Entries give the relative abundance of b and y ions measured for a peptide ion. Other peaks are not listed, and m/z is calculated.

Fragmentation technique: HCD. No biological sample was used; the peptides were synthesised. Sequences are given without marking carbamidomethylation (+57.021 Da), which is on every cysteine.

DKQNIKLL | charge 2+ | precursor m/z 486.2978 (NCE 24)
> 132.10 (int. 9) y1
> 244.13 (int. 18) b2
> 245.19 (int. 45) y2
> 364.21 (int. 7) b6^2
> 372.19 (int. 6) b3
> 373.28 (int. 22) y3
> 420.75 (int. 100) b7^2
> 428.78 (int. 32) y7^2
> 599.31 (int. 25) b5
> 600.41 (int. 15) y5
> 727.41 (int. 37) b6
> 728.47 (int. 26) y6
> 840.49 (int. 8) b7

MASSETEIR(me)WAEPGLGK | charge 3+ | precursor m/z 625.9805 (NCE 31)
> 147.11 (int. 5) y1
> 203.08 (int. 24) b2
> 204.13 (int. 16) y2
> 290.12 (int. 6) b3
> 317.22 (int. 3) y3
> 374.24 (int. 3) y4
> 471.29 (int. 43) y5
> 514.29 (int. 1) y9^2
> 570.83 (int. 7) y10^2
> 600.34 (int. 3) y6
> 635.35 (int. 3) y11^2
> 671.37 (int. 3) y7
> 685.88 (int. 18) y12^2
> 750.40 (int. 15) y13^2
> 793.91 (int. 23) y14^2
> 837.43 (int. 100) y15^2
> 872.95 (int. 56) y16^2

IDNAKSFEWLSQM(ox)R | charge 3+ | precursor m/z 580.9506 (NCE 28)
> 175.12 (int. 4) y1
> 229.12 (int. 18) b2
> 269.13 (int. 7) y4^2
> 315.17 (int. 1) b6^2
> 322.15 (int. 6) y2
> 325.67 (int. 9) y5^2
> 388.70 (int. 1) b7^2
> 418.71 (int. 8) y6^2
> 450.21 (int. 13) y3
> 537.24 (int. 100) y4
> 542.29 (int. 6) b5
> 546.26 (int. 6) b9^2
> 602.80 (int. 2) b10^2
> 629.33 (int. 3) b6
> 650.33 (int. 45) y5
> 756.87 (int. 10) y12^2
> 776.39 (int. 5) b7
> 814.38 (int. 11) y13^2
> 836.41 (int. 24) y6
> 905.44 (int. 25) b8
> 965.45 (int. 6) y7
> 1091.52 (int. 15) b9
> 1112.52 (int. 2) y8
> 1199.55 (int. 7) y9

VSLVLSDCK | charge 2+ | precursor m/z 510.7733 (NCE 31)
> 147.11 (int. 3) y1
> 187.11 (int. 25) b2
> 300.19 (int. 23) b3
> 307.14 (int. 52) y2
> 399.26 (int. 6) b4
> 422.17 (int. 14) y3
> 509.20 (int. 49) y4
> 622.29 (int. 100) y5
> 721.35 (int. 60) y6
> 834.44 (int. 36) y7
> 921.47 (int. 37) y8

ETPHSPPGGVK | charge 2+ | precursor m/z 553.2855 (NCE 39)
> 147.11 (int. 27) y1
> 231.10 (int. 4) b2
> 246.18 (int. 5) y2
> 303.20 (int. 4) y3
> 360.22 (int. 6) y4
> 389.71 (int. 36) y8^2
> 438.24 (int. 23) y9^2
> 457.28 (int. 26) y5
> 465.21 (int. 3) b4
> 552.24 (int. 4) b5
> 554.33 (int. 100) y6
> 641.36 (int. 83) y7
> 778.42 (int. 13) y8
> 860.39 (int. 3) b9
> 875.47 (int. 10) y9

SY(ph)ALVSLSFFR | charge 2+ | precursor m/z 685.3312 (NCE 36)
> 175.12 (int. 26) y1
> 322.19 (int. 7) y2
> 331.07 (int. 77) b2
> 402.11 (int. 100) b3
> 469.26 (int. 4) y3
> 515.19 (int. 19) b4
> 556.29 (int. 24) y4
> 669.37 (int. 17) y5
> 756.40 (int. 86) y6
> 855.47 (int. 58) y7
> 968.56 (int. 27) y8
> 1039.59 (int. 40) y9

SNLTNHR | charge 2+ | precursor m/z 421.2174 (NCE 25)
> 175.12 (int. 15) y1
> 202.08 (int. 84) b2
> 264.14 (int. 3) y4^2
> 312.18 (int. 11) y2
> 315.17 (int. 11) b3
> 320.68 (int. 34) y5^2
> 377.70 (int. 21) y6^2
> 416.21 (int. 4) b4
> 426.22 (int. 36) y3
> 527.27 (int. 100) y4
> 640.35 (int. 70) y5
> 667.32 (int. 2) b6
> 754.40 (int. 2) y6

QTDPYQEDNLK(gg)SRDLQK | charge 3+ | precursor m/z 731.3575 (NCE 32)
> 147.11 (int. 21) y1
> 230.11 (int. 13) b2
> 275.17 (int. 6) y2
> 388.26 (int. 13) y3
> 551.32 (int. 8) y8^2
> 608.34 (int. 11) y9^2
> 659.38 (int. 6) y5
> 665.86 (int. 13) y10^2
> 730.38 (int. 31) y11^2
> 746.42 (int. 25) y6
> 794.41 (int. 43) y12^2
> 875.94 (int. 44) y13^2
> 924.47 (int. 100) y14^2
> 981.98 (int. 19) y15^2
> 988.55 (int. 18) y7
> 1101.64 (int. 6) y8
> 1215.68 (int. 12) y9
> 1330.71 (int. 9) y10
> 1459.75 (int. 7) y11

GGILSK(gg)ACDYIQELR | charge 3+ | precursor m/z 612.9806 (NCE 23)
> 175.12 (int. 5) y1
> 228.13 (int. 33) b3
> 273.16 (int. 4) y4^2
> 288.20 (int. 3) y2
> 329.70 (int. 7) y5^2
> 341.22 (int. 15) b4
> 411.23 (int. 4) y6^2
> 417.25 (int. 12) y3
> 428.25 (int. 6) b5
> 451.23 (int. 2) b8^2
> 468.74 (int. 2) y7^2
> 508.75 (int. 4) b9^2
> 545.30 (int. 55) y4
> 548.76 (int. 9) y8^2
> 584.28 (int. 10) y9^2
> 590.28 (int. 11) b10^2
> 646.82 (int. 5) b11^2
> 658.39 (int. 24) y5
> 670.39 (int. 6) b6
> 705.35 (int. 25) y10^2
> 710.85 (int. 2) b12^2
> 741.43 (int. 6) b7
> 748.86 (int. 100) y11^2
> 775.37 (int. 2) b13^2
> 805.40 (int. 72) y12^2
> 821.45 (int. 9) y6
> 861.95 (int. 3) y13^2
> 901.46 (int. 3) b8
> 936.48 (int. 10) y7
> 1016.48 (int. 6) b9
> 1096.51 (int. 3) y8
> 1167.55 (int. 4) y9
> 1179.55 (int. 11) b10
> 1292.63 (int. 2) b11